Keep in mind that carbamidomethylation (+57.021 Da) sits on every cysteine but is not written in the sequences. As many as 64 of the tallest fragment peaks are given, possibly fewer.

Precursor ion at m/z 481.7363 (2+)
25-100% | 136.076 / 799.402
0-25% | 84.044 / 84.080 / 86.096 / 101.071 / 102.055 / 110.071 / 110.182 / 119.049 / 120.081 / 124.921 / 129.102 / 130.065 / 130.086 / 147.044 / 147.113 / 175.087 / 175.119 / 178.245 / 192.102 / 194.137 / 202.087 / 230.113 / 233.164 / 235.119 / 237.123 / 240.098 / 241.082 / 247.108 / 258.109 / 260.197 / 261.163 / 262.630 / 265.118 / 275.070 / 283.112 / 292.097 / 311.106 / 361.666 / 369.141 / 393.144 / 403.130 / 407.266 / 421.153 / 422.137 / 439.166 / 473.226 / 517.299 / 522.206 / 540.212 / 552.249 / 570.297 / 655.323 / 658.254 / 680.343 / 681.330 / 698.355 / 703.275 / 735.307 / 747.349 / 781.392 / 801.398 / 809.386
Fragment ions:
- 84.044: imm. Q-NH3
- 84.080: imm. K-NH3
- 86.096: imm. L/I
- 101.071: imm. Q
- 120.081: imm. F
- 129.102: y1-H2O
- 130.086: y1-NH3
- 136.076: imm. Y
- 147.113: y1
- 230.113: int TQ
- 237.123: a2
- 247.108: b2-H2O
- 260.197: y2
- 265.118: b2
- 283.112: int M[+31.9898]F-CO
- 292.097: int QM[+31.9898]
- 311.106: int M[+31.9898]F
- 393.144: int TQM[+31.9898]
- 407.266: y3
- 439.166: int QM[+31.9898]F
- 473.226: p-NH3²⁺
- 540.212: int TQM[+31.9898]F
- 552.249: int QM[+31.9898]FI
- 570.297: y4
- 681.330: y5-NH3
- 698.355: y5
- 703.275: b5
- 781.392: y6-H2O
- 799.402: y6
Suggested sequence: YTQM[+31.9898]FIK
Confidence in the match: 90%
Elemental formula: C44H67N9O13S
Calculated monoisotopic mass: 961.4579 Da
Matched intensity: 77%
Backbone bonds with an ion: 6 of 6

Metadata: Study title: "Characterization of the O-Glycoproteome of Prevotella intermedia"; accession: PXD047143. The biological source of the sample is Prevotella intermedia ATCC 25611 = DSM 20706. Sample details: strain: ATCC 25611. The digest was prepared with trypsin. Spectrometer: Orbitrap Fusion Lumos.